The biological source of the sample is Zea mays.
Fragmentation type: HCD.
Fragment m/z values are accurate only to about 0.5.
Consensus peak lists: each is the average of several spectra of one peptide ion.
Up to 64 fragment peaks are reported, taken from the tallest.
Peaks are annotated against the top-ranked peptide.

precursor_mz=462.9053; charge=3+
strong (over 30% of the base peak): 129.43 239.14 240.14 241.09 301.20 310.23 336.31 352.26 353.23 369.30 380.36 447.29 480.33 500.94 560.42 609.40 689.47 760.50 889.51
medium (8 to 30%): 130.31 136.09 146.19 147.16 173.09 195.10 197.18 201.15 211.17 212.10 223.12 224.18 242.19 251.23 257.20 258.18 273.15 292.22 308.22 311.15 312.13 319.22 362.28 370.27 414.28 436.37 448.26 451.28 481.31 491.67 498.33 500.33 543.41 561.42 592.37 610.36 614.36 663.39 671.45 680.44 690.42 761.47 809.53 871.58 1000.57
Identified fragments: {"y1 +K": 147.16, "y2 +Y": 310.23, "y3 +H": 447.29, "y4 +I": 560.42, "y5 +E": 689.47, "y6 +A": 760.50, "y7 +E": 889.51, "b2 +QQ": 257.20, "b4 +LQ": 498.33, "b7^2+ +EAE": 414.28, "y2-H2O": 292.22, "y5-H2O": 671.45, "y8-NH3": 1000.57, "b2-H2O": 239.14, "b2-NH3": 240.14, "b3-H2O": 352.26, "b4-H2O": 480.33, "b5-H2O": 609.40, "b6-H2O": 680.44, "Y immonium": 136.09, "y3 13C": 448.26, "y4 13C": 561.42, "b5-H2O 13C": 610.36, "y5 13C": 690.42, "y6 13C": 761.47}
Candidates, best first: {"QQLQEAEIHYK": "near certain"}
Modifications: none; Chemical formula: C61H95N17O20; Order not shown by the fragments: L3-Q4